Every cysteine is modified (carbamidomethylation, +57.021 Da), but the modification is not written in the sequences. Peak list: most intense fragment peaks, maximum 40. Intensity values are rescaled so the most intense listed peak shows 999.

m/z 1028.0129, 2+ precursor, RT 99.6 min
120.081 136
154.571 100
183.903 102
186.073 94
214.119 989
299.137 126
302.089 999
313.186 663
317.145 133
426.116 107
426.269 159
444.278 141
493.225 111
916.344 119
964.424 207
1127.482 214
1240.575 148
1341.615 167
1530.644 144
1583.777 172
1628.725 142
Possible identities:
#1 STLGIELTLYNIDESDSGK - probable, 90%
Modified residues: none
Matched intensity: 16%
Bond coverage: 5 of 18
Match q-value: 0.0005
Order taken from the database: S1-L7, N11-E14, S15-K19
Annotated peaks: 493.225: y5 | 964.424: y9 | 1127.482: y10 | 1240.575: y11 | 1341.615: y12

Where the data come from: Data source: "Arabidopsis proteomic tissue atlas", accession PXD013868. The biological source of the sample is Arabidopsis thaliana. Conditions of this sample: strain: Columbia-0; genotype: wild type. Cleavage enzyme: trypsin. Fragmentation was carried out by HCD, with Q Exactive HF as the instrument.